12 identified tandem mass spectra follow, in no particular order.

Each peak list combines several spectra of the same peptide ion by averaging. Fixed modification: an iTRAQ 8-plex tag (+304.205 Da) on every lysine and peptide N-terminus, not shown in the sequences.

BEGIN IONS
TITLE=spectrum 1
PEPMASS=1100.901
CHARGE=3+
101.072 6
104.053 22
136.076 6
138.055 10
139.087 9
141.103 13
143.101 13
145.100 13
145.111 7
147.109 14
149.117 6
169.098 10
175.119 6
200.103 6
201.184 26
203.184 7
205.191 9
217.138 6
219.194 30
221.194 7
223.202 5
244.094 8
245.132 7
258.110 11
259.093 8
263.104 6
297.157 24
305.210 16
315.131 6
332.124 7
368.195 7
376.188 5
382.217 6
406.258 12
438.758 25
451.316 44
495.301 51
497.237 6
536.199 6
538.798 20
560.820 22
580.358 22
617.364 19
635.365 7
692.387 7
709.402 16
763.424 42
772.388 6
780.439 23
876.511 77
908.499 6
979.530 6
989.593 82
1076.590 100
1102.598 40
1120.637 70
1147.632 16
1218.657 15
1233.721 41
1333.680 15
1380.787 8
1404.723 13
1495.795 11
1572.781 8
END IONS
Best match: TQTGALIMIFDSADGAADAAPAQAEEK (confidence 99%)
Explained intensity: 72%
Protein's organism: Escherichia coli
Order not shown by the fragments: Q2-T3, S12-A16
Marked peaks: Q immonium 101.072; M immonium 104.053; internal AP-CO 141.103; internal AP 169.098; internal AQ 200.103; internal IM-CO 217.138; internal ADG 244.094; internal IM 245.132; internal AAD 258.110; internal EE 259.093; internal FD 263.104; internal PAQ 297.157; intact tag 305.210; internal ADGA 315.131; internal APAQ 368.195; internal IFD 376.188; y4-NH3++ 382.217; b1 406.258; y1 451.316; internal PAQAE 497.237; y7++ 538.798; y2 580.358; b3-H2O 617.364; b3 635.365; b4 692.387; y3 709.402; b5 763.424; y4 780.439; b6 876.511; y5 908.499; y6 979.530; b7 989.593; y7 1076.590; b8 1120.637; y8 1147.632; y9 1218.657; b9 1233.721; y10 1333.680; b10 1380.787; y11 1404.723; b11 1495.795

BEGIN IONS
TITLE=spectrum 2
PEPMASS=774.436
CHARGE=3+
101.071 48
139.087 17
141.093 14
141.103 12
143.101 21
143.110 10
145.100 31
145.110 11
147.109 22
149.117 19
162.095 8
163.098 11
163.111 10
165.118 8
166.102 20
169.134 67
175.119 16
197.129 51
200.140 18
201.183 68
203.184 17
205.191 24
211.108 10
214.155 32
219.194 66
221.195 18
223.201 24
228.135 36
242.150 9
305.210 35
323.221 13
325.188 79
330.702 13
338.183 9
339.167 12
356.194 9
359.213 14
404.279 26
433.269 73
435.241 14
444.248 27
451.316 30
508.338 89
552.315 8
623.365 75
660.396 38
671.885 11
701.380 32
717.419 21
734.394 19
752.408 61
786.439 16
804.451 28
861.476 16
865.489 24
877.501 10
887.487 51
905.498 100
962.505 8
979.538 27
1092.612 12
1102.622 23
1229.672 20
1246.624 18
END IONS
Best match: QVQGSTPVQLNLEN(+0.98)GK (confidence 99%)
Explained intensity: 50%
Protein's organism: Escherichia coli
Order not shown by the fragments: V2-Q3, P7-Q9
Marked peaks: Q immonium 101.071; intact tag 305.210; internal PVQ 325.188; internal QLN 356.194; b1 433.269; y1 451.316; y2 508.338; internal PVQLN 552.315; y3 623.365; b3 660.396; b4 717.419; y4-H2O 734.394; y4 752.408; b5-H2O 786.439; b5 804.451; y5 865.489; a6 877.501; b6-H2O 887.487; b6 905.498; y6-NH3 962.505; y6 979.538; y7 1092.612; b9 1229.672

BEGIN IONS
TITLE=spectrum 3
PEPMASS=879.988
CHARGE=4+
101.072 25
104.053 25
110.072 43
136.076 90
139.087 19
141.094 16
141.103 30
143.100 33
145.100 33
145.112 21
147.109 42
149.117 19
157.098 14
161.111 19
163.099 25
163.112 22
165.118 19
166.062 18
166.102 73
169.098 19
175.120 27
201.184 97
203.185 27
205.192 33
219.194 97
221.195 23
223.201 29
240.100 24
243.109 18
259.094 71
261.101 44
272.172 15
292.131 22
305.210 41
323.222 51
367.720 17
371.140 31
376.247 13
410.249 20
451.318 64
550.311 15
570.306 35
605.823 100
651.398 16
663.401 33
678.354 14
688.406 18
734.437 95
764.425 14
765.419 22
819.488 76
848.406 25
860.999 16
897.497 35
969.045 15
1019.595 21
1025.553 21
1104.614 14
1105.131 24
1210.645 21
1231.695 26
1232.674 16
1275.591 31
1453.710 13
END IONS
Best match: SASLAYQNAVTAVSEGKPDSIPAAEK (confidence 99%)
Explained intensity: 33%
Protein's organism: Escherichia coli
Order not shown by the fragments: S1-A2, N8-A9, T11-V13, S14-E15, G16-K17, P18-D19, S20-I21, P22-A23, A24-E25
Marked peaks: Q immonium 101.072; Y immonium 136.076; intact tag 305.210; y5++ 410.249; y1 451.318; b3 550.311; y3 651.398; b4 663.401; b5 734.437; y24++++ 764.425; y5 819.488; y11++ 860.999; b6 897.497; y13++ 969.045; y7 1019.595; b7 1025.553; y16++ 1104.614; y16++ 13C 1105.131; b9 1210.645; y9 1231.695

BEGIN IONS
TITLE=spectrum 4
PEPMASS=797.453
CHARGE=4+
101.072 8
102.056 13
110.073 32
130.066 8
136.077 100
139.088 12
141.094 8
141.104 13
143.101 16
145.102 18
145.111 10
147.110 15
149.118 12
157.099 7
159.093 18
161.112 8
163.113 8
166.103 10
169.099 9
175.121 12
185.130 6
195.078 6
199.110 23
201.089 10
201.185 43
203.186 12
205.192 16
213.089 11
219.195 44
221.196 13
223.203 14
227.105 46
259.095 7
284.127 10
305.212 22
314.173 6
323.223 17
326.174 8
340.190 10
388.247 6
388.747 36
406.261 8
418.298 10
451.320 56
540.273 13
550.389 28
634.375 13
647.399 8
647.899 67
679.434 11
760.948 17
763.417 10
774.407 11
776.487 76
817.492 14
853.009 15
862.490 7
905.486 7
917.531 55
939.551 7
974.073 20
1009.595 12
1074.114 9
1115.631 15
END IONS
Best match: TLDEVKPEIAELAETYPEVK (confidence 99%)
Explained intensity: 62%
Protein's organism: Escherichia coli
Order not shown by the fragments: L2-D3, P7-E8
Marked peaks: E immonium 102.056; Y immonium 136.077; internal IA 185.130; internal PE-CO 199.110; internal AE 201.089; internal PE 227.105; intact tag 305.212; internal EIA 314.173; internal PEV 326.174; internal PEI 340.190; y4++ 388.747; b1 406.261; y1 451.320; internal PEIAE 540.273; y2 550.389; b3 634.375; b6++ 647.899; y3 679.434; b8++ 760.948; b4 763.417; y4 776.487; b9++ 817.492; b10++ 853.009; b5 862.490; b11++ 917.531; y5 939.551; b12++ 974.073; b13++ 1009.595; b14++ 1074.114; b15-H2O++ 1115.631

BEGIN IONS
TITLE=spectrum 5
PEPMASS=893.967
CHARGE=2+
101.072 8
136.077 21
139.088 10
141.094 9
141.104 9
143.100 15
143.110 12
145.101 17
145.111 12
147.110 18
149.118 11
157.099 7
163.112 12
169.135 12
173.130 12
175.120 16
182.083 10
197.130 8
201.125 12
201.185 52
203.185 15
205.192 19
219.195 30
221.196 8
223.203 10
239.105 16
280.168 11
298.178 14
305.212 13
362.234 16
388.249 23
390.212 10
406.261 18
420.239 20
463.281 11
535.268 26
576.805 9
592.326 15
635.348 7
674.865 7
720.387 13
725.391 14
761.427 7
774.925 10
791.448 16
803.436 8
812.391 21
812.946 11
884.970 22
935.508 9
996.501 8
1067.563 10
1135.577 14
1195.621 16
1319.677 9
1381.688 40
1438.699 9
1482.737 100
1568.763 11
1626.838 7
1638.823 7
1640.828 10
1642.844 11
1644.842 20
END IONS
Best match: TGEQFERPVTVGY (confidence 99%)
Explained intensity: 34%
Protein's organism: Escherichia coli
Order not shown by the fragments: F5-E6, P8-V9
Marked peaks: Q immonium 101.072; Y immonium 136.077; y1 182.083; y2 239.105; internal PVT-H2O 280.168; internal PVT 298.178; intact tag 305.212; b1 406.261; b2 463.281; b7++ 576.805; b3 592.326; y6 635.348; b9++ 674.865; b4 720.387; b10++ 725.391; b11++ 774.925; y7 791.448; b12++ 803.436; precursor-H2O++ 884.970; b6 996.501; y9 1067.563; b7-NH3 1135.577; y10 1195.621; y12 1381.688

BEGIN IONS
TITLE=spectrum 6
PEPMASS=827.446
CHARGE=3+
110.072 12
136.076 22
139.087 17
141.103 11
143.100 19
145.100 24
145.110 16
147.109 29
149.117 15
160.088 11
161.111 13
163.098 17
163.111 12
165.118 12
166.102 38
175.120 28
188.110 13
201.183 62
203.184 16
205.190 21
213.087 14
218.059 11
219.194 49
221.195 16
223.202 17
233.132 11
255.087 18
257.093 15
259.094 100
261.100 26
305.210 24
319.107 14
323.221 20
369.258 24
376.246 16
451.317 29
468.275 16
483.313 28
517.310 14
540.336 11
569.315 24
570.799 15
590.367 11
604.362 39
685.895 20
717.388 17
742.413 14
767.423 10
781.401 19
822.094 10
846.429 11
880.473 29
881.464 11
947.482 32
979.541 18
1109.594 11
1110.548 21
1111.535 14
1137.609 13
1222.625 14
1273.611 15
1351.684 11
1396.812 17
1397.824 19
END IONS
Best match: KLDNQYYTEAEASLAR (confidence 99%)
Explained intensity: 26%
Protein's organism: Escherichia coli
Order not shown by the fragments: L2-D3, A10-E11, A12-A15
Marked peaks: Y immonium 136.076; y1 175.120; intact tag 305.210; b1++ 369.258; b3++ 483.313; y5 517.310; b4++ 540.336; b5++ 604.362; b6++ 685.895; y7 717.388; b7++ 767.423; y8 846.429; y9 947.482; b14-NH3++ 1109.594; y10 1110.548; y10 13C 1111.535; y11 1273.611

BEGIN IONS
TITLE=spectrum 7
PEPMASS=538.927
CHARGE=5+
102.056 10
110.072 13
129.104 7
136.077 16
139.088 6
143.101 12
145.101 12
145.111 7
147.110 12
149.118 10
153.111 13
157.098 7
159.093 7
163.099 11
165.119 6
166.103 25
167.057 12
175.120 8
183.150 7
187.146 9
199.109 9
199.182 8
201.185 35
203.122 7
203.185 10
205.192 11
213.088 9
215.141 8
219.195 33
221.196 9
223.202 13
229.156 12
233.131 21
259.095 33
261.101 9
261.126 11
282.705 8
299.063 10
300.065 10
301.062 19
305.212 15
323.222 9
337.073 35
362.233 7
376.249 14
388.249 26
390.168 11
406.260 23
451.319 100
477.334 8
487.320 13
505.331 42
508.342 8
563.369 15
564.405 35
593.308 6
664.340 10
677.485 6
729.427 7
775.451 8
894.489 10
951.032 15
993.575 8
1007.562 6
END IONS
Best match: TVPYEVAEIRPQVGGIIIK (confidence 90%)
Explained intensity: 36%
Protein's organism: Escherichia coli
Order not shown by the fragments: P3-E5, A7-G15
Marked peaks: E immonium 102.056; Y immonium 136.077; y2++ 282.705; intact tag 305.212; internal PYE 390.168; b1 406.260; y1 451.319; a2 477.334; b2-H2O 487.320; b2 505.331; y2 564.405; y3 677.485; y17+++ 729.427; b5 894.489; b15++ 951.032; b6 993.575; b16++ 1007.562

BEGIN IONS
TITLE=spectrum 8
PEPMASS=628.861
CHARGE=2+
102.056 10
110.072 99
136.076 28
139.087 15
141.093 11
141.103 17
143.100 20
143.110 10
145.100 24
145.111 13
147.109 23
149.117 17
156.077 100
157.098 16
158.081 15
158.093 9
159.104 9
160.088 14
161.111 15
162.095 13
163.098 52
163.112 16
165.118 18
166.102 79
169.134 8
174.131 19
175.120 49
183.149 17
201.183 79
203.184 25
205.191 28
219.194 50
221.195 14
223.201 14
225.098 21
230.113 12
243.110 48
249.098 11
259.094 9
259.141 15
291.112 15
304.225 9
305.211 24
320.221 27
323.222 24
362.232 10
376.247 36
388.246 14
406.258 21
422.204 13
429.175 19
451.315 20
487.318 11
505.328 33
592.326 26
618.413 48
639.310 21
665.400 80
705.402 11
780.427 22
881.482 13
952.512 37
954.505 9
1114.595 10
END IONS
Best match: TVLPIGESH (confidence 99%)
Explained intensity: 28%
Protein's organism: Escherichia coli
Order not shown by the fragments: P4-I5, G6-E7
Marked peaks: E immonium 102.056; H immonium 110.072; y1 156.077; y2-H2O 225.098; y2 243.110; intact tag 305.211; b1 406.258; y4 429.175; b2-H2O 487.318; b2 505.328; b3 618.413; y6 639.310

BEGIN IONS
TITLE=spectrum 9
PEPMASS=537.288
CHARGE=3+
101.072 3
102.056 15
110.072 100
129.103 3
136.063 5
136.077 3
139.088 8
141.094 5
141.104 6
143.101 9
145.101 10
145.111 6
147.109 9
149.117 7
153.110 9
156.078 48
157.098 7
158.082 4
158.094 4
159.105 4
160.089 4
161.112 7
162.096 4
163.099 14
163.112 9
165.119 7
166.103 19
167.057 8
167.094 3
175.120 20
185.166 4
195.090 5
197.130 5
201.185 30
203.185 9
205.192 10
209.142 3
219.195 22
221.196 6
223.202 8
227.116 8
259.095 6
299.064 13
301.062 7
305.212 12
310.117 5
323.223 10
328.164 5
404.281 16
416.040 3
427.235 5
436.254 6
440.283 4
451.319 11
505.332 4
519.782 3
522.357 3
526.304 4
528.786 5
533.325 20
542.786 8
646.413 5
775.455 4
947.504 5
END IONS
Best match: VELEN(+0.98)GHVVTAH (confidence 99%)
Explained intensity: 41%
Protein's organism: Escherichia coli
Order not shown by the fragments: N5-G6
Marked peaks: E immonium 102.056; H immonium 110.072; y1 156.078; y2 227.116; intact tag 305.212; internal N(+0.98)GH 310.117; y3 328.164; b1 404.281; y4 427.235; a2 505.332; y5 526.304; b2 533.325; b7++ 542.786; b3 646.413; b4 775.455; b6 947.504

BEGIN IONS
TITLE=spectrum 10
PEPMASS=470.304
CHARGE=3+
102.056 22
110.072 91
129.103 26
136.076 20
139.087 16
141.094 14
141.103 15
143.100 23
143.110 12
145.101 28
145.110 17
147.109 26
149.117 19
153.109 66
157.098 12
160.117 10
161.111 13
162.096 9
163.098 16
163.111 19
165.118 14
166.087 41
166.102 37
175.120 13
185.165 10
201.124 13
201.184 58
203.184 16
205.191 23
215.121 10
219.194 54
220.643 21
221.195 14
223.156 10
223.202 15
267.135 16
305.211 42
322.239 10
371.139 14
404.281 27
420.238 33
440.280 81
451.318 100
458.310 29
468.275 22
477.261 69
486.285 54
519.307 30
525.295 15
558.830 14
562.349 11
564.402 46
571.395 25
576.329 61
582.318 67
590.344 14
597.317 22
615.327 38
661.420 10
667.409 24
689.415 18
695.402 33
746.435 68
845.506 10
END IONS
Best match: VDGLGVLK (confidence 99%)
Explained intensity: 23%
Protein's organism: Escherichia coli
Order not shown by the fragments: none
Marked peaks: intact tag 305.211; b1 404.281; y1 451.318; b2 519.307; y2 564.402; b3 576.329; a4 661.420; b4 689.415; b5 746.435; b6 845.506

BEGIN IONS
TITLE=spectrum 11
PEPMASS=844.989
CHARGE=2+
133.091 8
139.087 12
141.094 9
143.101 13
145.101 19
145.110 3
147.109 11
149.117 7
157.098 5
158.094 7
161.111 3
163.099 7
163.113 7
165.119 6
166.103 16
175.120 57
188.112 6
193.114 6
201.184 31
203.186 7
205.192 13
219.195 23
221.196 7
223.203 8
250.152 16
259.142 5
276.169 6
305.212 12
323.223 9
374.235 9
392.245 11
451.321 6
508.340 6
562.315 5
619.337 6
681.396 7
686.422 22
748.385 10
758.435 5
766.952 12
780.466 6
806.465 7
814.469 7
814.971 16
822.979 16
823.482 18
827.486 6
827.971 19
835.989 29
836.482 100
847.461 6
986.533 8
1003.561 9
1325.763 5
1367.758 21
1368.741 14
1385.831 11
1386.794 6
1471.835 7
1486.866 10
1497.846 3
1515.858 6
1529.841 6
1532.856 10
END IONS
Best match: SNNQVRPVTLTR (confidence 99%)
Explained intensity: 36%
Protein's organism: Escherichia coli
Order not shown by the fragments: N2-Q4, P7-L10
Marked peaks: y1-NH3 158.094; y1 175.120; y2-NH3 259.142; y2 276.169; intact tag 305.212; b1 392.245; y6 686.422; b4 748.385; precursor-H2O++ 835.989; precursor-NH3++ 836.482; b5 847.461; b6-NH3 986.533; b6 1003.561; b11-NH3 1497.846

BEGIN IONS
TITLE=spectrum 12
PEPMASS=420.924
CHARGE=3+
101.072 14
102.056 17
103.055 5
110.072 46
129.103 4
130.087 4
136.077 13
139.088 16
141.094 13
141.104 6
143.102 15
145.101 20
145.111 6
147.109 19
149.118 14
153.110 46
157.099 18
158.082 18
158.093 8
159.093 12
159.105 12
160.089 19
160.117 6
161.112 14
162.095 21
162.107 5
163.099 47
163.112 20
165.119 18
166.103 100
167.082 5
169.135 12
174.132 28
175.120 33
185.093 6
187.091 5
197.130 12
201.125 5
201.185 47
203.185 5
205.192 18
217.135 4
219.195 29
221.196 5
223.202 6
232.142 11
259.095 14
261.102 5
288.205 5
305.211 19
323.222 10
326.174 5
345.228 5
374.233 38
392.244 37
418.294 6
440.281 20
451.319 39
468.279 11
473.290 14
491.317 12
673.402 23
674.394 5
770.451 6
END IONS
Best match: SVPSLQIGR (confidence 90%)
Explained intensity: 17%
Protein's organism: Escherichia coli
Order not shown by the fragments: S4-L5
Marked peaks: Q immonium 101.072; y1-NH3 158.093; y1 175.120; y2 232.142; intact tag 305.211; y3 345.228; b1 392.244; y4 473.290; b2 491.317; y6 673.402; y6 13C 674.394; y7 770.451

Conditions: Source species: Escherichia coli. Fragmentation method: HCD.